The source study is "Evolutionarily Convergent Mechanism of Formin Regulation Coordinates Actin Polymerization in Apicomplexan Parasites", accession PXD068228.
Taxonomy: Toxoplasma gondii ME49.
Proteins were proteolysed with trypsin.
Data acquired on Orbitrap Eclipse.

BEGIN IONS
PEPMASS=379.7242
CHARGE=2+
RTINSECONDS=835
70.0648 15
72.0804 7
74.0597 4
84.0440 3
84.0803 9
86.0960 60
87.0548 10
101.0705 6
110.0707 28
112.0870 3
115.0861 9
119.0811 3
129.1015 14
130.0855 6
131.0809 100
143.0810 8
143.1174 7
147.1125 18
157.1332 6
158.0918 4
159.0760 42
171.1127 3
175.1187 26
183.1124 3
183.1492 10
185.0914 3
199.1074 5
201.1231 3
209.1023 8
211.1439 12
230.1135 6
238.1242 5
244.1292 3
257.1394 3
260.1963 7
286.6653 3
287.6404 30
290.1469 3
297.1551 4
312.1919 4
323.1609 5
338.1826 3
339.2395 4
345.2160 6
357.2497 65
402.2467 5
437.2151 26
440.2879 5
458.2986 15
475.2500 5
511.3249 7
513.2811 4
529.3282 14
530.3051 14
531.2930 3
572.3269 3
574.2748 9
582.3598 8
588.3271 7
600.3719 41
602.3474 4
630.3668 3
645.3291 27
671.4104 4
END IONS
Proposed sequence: SAAATPLK [0.99]
Precursor error: +0.6 ppm | Bond coverage: 7 of 7 | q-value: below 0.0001 | From protein: Cleft lip and palate transmembrane protein 1 (Clptm1) protein (TGME49_299110, A0A125YNT7) | Residues: 286-293 | Protein's organism: Toxoplasma gondii | Precursor neutral mass: 757.434 Da
Fragment ions: immonium P (70.0648) | immonium T (74.0597) | immonium K-17 (84.0803) | immonium L/I (86.0960) | int. AA-28 (115.0861) | y(1)-18 (129.1015) | y(1)-17 (130.0855) | a(2) (131.0809) | int. AA (143.0810) | y(1) (147.1125) | b(2) (159.0760) | int. TP-28 (171.1127) | int. PL-28 (183.1492) | int. TP (199.1074) | int. PL (211.1439) | b(3) (230.1135) | int. AAT (244.1292) | y(2) (260.1963) | int. TPL (312.1919) | y(3)-18 (339.2395) | y(3) (357.2497) | y(4)-18 (440.2879) | y(4) (458.2986) | y(5)-18 (511.3249) | y(5) (529.3282) | y(6)-18 (582.3598) | y(6) (600.3719) | y(7) (671.4104)